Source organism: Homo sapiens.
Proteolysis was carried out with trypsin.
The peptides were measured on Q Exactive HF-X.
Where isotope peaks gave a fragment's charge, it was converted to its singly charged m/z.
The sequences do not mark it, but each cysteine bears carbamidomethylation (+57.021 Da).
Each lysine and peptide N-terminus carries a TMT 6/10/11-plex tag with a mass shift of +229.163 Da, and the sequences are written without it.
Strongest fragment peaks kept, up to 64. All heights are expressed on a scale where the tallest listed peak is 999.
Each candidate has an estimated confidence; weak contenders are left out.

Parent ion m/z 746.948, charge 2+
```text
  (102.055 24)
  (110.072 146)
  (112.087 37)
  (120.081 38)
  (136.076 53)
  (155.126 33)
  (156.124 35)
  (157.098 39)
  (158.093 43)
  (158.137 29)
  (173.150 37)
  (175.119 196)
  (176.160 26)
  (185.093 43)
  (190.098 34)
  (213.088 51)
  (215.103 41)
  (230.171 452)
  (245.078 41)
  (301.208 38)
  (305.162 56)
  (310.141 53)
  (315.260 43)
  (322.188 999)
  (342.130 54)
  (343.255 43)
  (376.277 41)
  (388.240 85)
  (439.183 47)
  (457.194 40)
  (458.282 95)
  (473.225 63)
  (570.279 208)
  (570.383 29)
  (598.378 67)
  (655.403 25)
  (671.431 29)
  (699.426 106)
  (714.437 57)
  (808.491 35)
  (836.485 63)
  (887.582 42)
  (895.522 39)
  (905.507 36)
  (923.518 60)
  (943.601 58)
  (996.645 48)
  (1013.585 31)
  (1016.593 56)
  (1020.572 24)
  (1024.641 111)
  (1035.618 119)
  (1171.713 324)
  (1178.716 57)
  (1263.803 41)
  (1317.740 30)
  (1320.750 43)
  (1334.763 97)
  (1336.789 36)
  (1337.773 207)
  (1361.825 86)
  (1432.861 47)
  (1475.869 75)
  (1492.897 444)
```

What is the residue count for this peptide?
Its length is 8 residues.

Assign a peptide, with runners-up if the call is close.
IDKQIDFR
Match confidence: 98%

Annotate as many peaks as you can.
{"112.087": "imm R-NH3", "120.081": "imm F", "158.093": "y1-NH3", "175.119": "y1", "230.171": "whole tag", "305.162": "y2-NH3", "315.260": "a1", "322.188": "y2", "343.255": "b1", "458.282": "b2", "714.437": "internal DKQI", "943.601": "b4", "1035.618": "y6", "1171.713": "b6", "1492.897": "precursor"}

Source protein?
Desmoplakin (DSP, P15924), residues 870 to 877.

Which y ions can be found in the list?
y1, y2 and y6.

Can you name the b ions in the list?
b1, b2, b4 and b6.